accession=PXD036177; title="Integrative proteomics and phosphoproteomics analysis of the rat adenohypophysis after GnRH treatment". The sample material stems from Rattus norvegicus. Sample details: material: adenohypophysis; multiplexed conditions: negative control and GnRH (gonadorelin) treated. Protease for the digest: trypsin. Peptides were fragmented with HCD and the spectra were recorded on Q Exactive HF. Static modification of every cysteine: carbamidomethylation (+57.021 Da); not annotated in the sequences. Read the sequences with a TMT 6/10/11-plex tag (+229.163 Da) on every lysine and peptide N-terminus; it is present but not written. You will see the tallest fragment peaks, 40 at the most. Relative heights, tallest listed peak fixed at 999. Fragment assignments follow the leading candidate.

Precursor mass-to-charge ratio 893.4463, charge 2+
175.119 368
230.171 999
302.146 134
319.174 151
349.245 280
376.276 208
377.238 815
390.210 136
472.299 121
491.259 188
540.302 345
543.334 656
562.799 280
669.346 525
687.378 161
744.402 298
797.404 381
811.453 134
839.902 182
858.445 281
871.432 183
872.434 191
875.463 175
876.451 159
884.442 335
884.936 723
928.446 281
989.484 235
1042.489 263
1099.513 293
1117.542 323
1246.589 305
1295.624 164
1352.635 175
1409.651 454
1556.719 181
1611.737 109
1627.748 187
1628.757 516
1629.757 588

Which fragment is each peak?
y(1) 175.12; whole tag 230.17; y(3)-NH3 302.15; y(3) 319.17; a(1) 349.25; b(1) 377.24; y(4) 390.21; y(5) 491.26; b(2) 540.30; b(3) 669.35; y(7) 687.38; y(8) 744.40; b(4) 797.40; y(9) 858.45; prec-H2O^2 884.44; prec-NH3^2 884.94; b(5) 928.45; y(10) 989.48; b(6) 1042.49; b(7) 1099.51; y(11) 1117.54; y(12) 1246.59; b(9) 1295.62; y(13) 1409.65

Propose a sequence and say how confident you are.
FYEQMNGPVTAGSR
Assignment confidence: secure, 99%
Alternative assignments: none